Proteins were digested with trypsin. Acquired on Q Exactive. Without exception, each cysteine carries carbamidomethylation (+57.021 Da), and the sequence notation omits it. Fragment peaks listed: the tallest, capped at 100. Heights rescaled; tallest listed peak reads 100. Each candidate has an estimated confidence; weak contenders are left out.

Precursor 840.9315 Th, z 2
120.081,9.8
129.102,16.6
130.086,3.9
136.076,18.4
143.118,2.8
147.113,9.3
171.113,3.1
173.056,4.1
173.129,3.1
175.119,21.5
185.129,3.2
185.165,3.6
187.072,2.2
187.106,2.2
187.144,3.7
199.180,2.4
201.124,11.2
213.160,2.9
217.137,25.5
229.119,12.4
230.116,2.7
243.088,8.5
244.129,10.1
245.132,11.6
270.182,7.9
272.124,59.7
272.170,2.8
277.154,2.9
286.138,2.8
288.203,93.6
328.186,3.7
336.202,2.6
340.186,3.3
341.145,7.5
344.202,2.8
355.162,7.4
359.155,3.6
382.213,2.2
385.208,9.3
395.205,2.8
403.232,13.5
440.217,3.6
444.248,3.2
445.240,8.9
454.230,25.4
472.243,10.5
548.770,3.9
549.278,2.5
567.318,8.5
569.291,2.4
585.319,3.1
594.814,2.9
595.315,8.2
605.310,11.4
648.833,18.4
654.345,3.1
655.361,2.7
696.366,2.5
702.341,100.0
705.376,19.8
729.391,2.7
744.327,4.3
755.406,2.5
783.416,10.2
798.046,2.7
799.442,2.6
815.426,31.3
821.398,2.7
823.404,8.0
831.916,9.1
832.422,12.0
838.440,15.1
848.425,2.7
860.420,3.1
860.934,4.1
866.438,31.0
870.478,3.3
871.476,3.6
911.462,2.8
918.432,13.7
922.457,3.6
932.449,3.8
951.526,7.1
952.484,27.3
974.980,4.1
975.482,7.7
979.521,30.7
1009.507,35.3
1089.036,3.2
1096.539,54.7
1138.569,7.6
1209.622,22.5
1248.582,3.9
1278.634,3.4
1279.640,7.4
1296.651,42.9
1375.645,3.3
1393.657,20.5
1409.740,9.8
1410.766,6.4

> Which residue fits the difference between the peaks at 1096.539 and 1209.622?
Gap: 113.083 | Match: leucine or isoleucine (L/I) | Residue mass: 113.084

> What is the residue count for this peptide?
Peptide length = 16 residues.

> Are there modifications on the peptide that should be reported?
Nope.

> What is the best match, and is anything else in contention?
{"DGVISLSGHLPSDDLR": "firm"}

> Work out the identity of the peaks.
173.056  b2
173.129  internal IS-CO
175.119  y1
185.165  internal VI-CO
201.124  internal IS
213.160  internal VI
229.119  internal DL
244.129  a3
272.124  b3
288.203  y2
385.208  b4
395.205  internal LSGH
403.232  y3
444.248  a5
454.230  b5-H2O
472.243  b5
548.770  y10(2+)
567.318  b6-H2O
585.319  b6
605.310  y11(2+)
648.833  y12(2+)
654.345  b7-H2O
696.366  y13-H2O(2+)
702.341  y6
705.376  y13(2+)
783.416  y15(2+)
815.426  y7
832.422  parent-NH3(2+)
838.440  a9
848.425  b9-H2O
866.438  b9
951.526  a10
952.484  y8
979.521  b10
1009.507  y9
1096.539  y10
1209.622  y11
1278.634  b13
1279.640  y12-NH3
1296.651  y12
1375.645  b14-H2O
1393.657  b14
1409.740  y13
Another precursor seems to contribute: AVVVIDNVAAGPAIGGTR, charge 2, m/z 840.47; its peaks: b2 171.113, b3 270.182, y9 799.442, y10 870.478, y15 1410.766